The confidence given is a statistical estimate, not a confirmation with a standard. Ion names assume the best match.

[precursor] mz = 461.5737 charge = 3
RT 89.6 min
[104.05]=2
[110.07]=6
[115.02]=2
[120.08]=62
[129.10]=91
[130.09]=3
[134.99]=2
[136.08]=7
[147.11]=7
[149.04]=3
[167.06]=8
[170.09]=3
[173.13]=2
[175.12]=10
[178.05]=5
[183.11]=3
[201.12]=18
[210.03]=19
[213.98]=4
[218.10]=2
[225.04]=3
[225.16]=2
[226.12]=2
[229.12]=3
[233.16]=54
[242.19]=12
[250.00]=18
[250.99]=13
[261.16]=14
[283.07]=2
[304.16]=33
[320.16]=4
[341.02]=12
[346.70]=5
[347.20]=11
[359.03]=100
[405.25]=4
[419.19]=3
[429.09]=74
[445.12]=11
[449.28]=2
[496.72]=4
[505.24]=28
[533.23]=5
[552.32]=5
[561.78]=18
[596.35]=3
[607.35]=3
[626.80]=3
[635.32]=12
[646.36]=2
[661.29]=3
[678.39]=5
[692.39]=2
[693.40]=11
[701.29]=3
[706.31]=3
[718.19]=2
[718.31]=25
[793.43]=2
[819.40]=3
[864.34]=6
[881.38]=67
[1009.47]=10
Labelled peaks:
y1 +R 175.12
y2 +E 304.16
y3 +D 419.19
y4 +N 533.23
y5 +Q 661.29
y6 +G 718.31
y7 +Y 881.38
y8 +K 1009.47
y8++ 505.24
y9++ +L 561.78
y10++ +F 635.32
b2 +LF 261.16
y6-NH3 701.29
y7-NH3 864.34
y8-NH3++ 496.72
y10-NH3++ 626.80
a2 233.16
int(LK) 242.19
int(LKY) 405.25
int(FLKY) 552.32
imm(F) 120.08
imm(Y) 136.08
Best match: LFLKYGQNDER
Estimated probability: 0.99
Chemical formula: C62H95N17O19 | Calculated mass: 1381.6990 Da | Share of listed intensity explained: 45% | Bond coverage: 10 of 10 | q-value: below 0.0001 | Protein match: Small ribosomal subunit protein uS8 (rpsH, P66629) | Position in protein: 62-72 | Taxon: Staphylococcus aureus | Measured neutral mass: 1381.699 Da | Residues whose order the peaks leave open: none

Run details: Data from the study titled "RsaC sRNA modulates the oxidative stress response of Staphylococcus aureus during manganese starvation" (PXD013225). This one is from Staphylococcus aureus. Experimental condition: material: cytoplasmic proteins; method: label-free nanoLC-MS/MS. Digested with trypsin.